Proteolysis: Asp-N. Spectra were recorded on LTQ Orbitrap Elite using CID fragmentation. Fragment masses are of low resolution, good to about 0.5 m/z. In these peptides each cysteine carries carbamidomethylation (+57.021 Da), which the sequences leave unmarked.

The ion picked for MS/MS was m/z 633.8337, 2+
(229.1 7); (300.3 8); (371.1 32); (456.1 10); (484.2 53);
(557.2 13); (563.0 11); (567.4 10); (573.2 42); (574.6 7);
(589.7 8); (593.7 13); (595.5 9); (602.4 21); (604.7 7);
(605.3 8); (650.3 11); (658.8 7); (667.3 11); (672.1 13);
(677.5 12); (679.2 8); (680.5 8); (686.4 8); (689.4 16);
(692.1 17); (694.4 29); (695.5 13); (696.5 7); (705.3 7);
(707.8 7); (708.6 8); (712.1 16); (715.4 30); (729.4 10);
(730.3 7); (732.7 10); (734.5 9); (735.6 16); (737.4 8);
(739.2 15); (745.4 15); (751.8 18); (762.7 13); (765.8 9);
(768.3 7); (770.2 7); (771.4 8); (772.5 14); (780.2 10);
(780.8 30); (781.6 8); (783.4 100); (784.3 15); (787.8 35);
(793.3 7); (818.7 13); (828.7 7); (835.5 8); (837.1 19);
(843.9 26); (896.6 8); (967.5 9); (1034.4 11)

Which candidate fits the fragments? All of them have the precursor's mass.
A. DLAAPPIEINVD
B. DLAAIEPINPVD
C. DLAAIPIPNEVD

(C)
Ion types: b and y; matched: 7 for A, 9 for B and 11 for C.

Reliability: very strong, 99%
Ion assignments:
229.1 → b2
371.1 → b4
484.2 → b5
573.2 → y5
686.4 → y6
694.4 → b7
695.5 → b7 isotope
783.4 → y7
784.3 → y7 isotope
896.6 → y8
967.5 → y9
1034.4 → b10